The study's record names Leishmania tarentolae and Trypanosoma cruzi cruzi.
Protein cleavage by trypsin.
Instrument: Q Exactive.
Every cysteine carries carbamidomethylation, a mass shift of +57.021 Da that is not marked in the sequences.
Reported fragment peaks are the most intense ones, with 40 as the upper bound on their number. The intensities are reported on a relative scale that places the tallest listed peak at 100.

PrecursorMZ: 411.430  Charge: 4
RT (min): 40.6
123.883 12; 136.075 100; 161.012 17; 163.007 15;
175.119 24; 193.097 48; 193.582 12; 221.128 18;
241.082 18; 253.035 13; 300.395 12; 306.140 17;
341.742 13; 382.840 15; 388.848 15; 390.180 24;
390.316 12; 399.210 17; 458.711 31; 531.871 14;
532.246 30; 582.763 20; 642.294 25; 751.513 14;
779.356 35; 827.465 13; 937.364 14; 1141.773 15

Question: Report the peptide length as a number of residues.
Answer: It has 13 residues.

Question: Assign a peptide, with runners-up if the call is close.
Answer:
- EEGYTFHHNEHSR (99%)

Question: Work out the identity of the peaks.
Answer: 136.075 [Y immonium] | 175.119 [y1] | 241.082 [b2-H2O] | 306.140 [y7³⁺] | 388.848 [y9³⁺] | 390.180 [y6²⁺] | 399.210 [y3] | 458.711 [y7²⁺] | 532.246 [y8²⁺] | 582.763 [y9²⁺] | 642.294 [y5] | 779.356 [y6]

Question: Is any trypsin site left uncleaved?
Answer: No missed sites.